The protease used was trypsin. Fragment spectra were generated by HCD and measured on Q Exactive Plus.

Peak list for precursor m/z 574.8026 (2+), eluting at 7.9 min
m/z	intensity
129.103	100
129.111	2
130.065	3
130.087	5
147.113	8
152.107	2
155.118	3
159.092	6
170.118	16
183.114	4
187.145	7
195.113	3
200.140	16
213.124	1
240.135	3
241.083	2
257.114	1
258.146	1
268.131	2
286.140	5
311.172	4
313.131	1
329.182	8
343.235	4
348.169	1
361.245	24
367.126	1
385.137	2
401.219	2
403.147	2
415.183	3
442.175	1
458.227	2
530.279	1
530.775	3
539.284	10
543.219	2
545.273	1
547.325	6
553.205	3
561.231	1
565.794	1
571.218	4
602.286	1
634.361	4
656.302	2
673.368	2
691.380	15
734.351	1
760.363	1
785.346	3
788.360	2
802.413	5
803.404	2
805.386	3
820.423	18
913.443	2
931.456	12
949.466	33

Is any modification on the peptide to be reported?
The answer is yes: hydroxyisobutyrylation on K8.

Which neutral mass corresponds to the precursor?
The neutral mass is 1147.591 Da, from (m/z − 1.00728) × 2.

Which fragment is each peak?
{"y1+": 147.113, "y2+": 361.245, "y3+": 547.325, "y4+": 634.361, "y5+": 691.380, "y6+": 820.423, "y7+": 949.466, "y8++": 539.284, "b2+": 200.140, "b3+": 329.182, "b4+": 458.227, "b6+": 602.286, "b7+": 788.360, "y1-H2O+": 129.103, "y1-NH3+": 130.087, "y2-H2O+": 343.235, "y5-H2O+": 673.368, "y6-H2O+": 802.413, "y6-NH3+": 803.404, "y7-H2O+": 931.456, "y8-H2O++": 530.279, "y8-NH3++": 530.775, "b2-NH3+": 183.114, "b3-H2O+": 311.172, "a7+": 760.363, "parent-H2O++": 565.794, "KE-H2O internal": 240.135, "KE internal": 258.146, "WK(+86.04) internal": 401.219, "EEGS internal": 403.147, "GSWK(+86.04) internal": 545.273, "imm. W": 159.092}

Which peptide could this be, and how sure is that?
- AKEEGSWK(+86.04)K [0.90]

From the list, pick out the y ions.
y1, y2, y3, y4, y5, y6, y7 and y8.

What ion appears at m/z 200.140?
The signal at m/z 200.140 is annotated b2+: the first 2 residues (AK), charge 1+.

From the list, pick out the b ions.
b2, b3, b4, b6 and b7.

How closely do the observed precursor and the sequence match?
The calculated m/z is 574.8009, so the error is +2.9 ppm.